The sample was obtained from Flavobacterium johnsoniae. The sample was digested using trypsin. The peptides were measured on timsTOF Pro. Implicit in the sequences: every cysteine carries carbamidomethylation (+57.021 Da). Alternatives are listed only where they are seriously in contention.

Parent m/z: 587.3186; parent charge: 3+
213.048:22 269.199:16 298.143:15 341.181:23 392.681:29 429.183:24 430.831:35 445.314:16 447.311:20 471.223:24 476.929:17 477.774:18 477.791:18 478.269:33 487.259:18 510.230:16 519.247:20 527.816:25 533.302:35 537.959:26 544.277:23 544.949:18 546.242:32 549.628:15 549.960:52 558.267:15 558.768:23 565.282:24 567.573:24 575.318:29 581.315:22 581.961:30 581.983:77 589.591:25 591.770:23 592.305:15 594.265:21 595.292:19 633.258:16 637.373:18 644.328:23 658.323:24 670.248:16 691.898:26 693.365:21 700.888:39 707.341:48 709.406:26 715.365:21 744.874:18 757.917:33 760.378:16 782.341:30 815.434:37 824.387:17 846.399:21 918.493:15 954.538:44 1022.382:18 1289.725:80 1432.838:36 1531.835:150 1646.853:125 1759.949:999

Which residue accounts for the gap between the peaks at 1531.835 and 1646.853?
Taking the difference yields 115.018, in agreement with aspartate (D), residue mass 115.027.

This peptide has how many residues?
16 residues in total.

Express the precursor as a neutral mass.
1758.934 Da. Working: subtract the proton mass 1.00728 from the m/z, then multiply by 3.

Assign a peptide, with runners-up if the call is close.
{"LDNQVHVGHDTVIGKK": "99%"}

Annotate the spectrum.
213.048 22 ?
269.199 16 ?
298.143 15 ?
341.181 23 ?
392.681 29 ?
429.183 24 ?
430.831 35 ?
445.314 16 y4
447.311 20 ?
471.223 24 b4
476.929 17 ?
477.774 18 y9^2+
477.791 18 ?
478.269 33 ?
487.259 18 ?
510.230 16 ?
519.247 20 ?
527.816 25 ?
533.302 35 ?
537.959 26 ?
544.277 23 ?
544.949 18 ?
546.242 32 ?
549.628 15 y15^3+
549.960 52 ?
558.267 15 b10^2+
558.768 23 ?
565.282 24 ?
567.573 24 ?
575.318 29 ?
581.315 22 parent-H2O^3+
581.961 30 ?
581.983 77 ?
589.591 25 ?
591.770 23 ?
592.305 15 ?
594.265 21 ?
595.292 19 ?
633.258 16 ?
637.373 18 ?
644.328 23 ?
658.323 24 b12^2+
670.248 16 ?
691.898 26 ?
693.365 21 ?
700.888 39 y13-NH3^2+
707.341 48 b6
709.406 26 y13^2+
715.365 21 ?
744.874 18 ?
757.917 33 y14-NH3^2+
760.378 16 ?
782.341 30 ?
815.434 37 ?
824.387 17 ?
846.399 21 ?
918.493 15 ?
954.538 44 y9
1022.382 18 ?
1289.725 80 y12
1432.838 36 ?
1531.835 150 y14
1646.853 125 y15
1759.949 999 parent